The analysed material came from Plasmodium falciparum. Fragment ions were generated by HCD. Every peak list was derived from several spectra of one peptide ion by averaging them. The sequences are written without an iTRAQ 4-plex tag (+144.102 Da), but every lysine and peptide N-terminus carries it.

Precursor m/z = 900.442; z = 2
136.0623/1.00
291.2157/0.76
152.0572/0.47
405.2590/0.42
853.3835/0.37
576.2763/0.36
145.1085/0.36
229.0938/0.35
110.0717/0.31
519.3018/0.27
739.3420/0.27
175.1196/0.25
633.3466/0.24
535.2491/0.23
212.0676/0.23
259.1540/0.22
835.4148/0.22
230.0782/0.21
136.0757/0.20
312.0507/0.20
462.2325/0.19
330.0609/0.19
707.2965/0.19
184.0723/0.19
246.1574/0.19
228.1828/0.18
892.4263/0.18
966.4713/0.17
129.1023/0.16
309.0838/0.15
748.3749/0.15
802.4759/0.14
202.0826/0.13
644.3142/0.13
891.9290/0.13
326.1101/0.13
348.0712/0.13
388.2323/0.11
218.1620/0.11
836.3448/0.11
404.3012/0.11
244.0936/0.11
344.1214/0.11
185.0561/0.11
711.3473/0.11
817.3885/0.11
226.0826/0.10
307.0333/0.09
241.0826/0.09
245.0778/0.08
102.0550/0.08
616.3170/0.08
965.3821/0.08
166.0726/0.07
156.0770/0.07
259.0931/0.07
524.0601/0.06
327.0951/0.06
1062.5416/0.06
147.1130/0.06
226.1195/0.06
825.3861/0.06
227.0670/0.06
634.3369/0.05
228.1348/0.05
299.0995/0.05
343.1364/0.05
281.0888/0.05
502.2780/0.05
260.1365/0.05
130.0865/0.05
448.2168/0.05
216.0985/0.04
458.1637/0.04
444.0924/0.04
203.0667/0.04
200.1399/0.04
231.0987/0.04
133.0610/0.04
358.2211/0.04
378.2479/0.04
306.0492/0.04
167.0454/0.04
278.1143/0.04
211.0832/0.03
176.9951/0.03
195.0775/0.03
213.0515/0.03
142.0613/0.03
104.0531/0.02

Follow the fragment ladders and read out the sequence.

Since the precursor at m/z 900.442 has charge 2+, its neutral mass is 1798.869 Da.

y ions read from the C-terminal end; the starting point is water plus a proton (19.018):
y1 291.2157: +272.1979 = K(+144.10)
y2 405.2590: +114.0433 = N
y3 519.3018: +114.0428 = N
y4 633.3466: +114.0448 = N
Delta (MH+ - last y): 1166.53 = a gap (residues unknown)

b ladder as read from the N-terminus, with a proton (1.007) as the base:
b1 246.1574: +245.1501 = T with the terminal +144.10
b3 462.2325: +216.0751 = possibly C + L/I, or D + T, or E + S (order not shown)
b4 576.2763: +114.0438 = N
b5 739.3420: +163.0657 = Y
b6 853.3835: +114.0415 = N
b7 966.4713: +113.0878 = L/I

Joining the ladders at b 966.4713 and y 633.3466: 201.07 = possibly N + S (order not shown)

Putting the steps together: T{216.0751}NYNL{201.07}NNNK. This is not a full sequence. Read L as L or I.

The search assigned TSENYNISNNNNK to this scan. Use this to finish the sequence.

SE accounts for the 216.0751 gap (calc. 216.075).
SN accounts for the 201.07 gap (calc. 201.075).
Whole peptide: calculated 1798.869 Da, measured 1798.869.

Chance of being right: 99%
Identified fragments: 102.0550 imm E, 136.0757 imm Y, 145.1085 tag ion, 218.1620 a1, 246.1574 b1, 291.2157 y1, 343.1364 NNN internal, 388.2323 y2-NH3, 405.2590 y2, 462.2325 b3, 502.2780 y3-NH3, 519.3018 y3, 576.2763 b4, 616.3170 y4-NH3, 633.3466 y4, 711.3473 a5, 739.3420 b5, 817.3885 y6-NH3, 825.3861 a6, 853.3835 b6, 891.9290 precursor-NH3 2+, 892.4263 precursor-NH3 2+ isotope, 966.4713 b7